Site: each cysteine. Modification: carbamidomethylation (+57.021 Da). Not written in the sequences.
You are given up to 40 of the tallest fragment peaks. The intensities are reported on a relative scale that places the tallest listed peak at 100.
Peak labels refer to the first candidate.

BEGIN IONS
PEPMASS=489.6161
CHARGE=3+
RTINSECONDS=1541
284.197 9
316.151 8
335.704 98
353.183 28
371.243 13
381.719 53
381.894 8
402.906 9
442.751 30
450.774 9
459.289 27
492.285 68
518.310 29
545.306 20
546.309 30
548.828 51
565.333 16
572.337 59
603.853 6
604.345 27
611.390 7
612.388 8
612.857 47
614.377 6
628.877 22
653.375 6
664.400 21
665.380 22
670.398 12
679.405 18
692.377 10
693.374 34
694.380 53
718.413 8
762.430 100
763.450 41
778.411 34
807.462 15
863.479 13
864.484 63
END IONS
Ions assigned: 335.704 (y5^2) | 353.183 (b3-H2O) | 442.751 (y7^2) | 492.285 (y8^2) | 548.828 (y9^2) | 565.333 (b5-H2O) | 603.853 (y10-H2O^2) | 604.345 (y10-NH3^2) | 612.857 (y10^2) | 653.375 (y5-NH3) | 664.400 (b6-H2O) | 665.380 (b6-NH3) | 670.398 (y5)
Putative IDs:
1) EIQIVVDPERLR (prob. 90%)
Modifications: none
Molecular formula: C64H111N19O20
Monoisotopic mass: 1465.8253 Da
Mass error: +0.8 ppm
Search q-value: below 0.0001
Taxon: Myxococcus xanthus
Neutral mass: 1465.826 Da

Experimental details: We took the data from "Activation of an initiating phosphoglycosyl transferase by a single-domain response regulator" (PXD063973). The sample was prepared from Myxococcus xanthus DK 1622. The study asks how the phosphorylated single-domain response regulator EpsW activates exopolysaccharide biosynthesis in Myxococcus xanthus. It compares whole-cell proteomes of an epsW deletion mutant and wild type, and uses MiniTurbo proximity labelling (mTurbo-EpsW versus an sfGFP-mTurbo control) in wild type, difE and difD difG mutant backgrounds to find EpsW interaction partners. Conditions of this sample: strain: DK1622 background; material: cells. Protein digestion was performed with trypsin. Data were collected with HCD fragmentation on Orbitrap Exploris 480.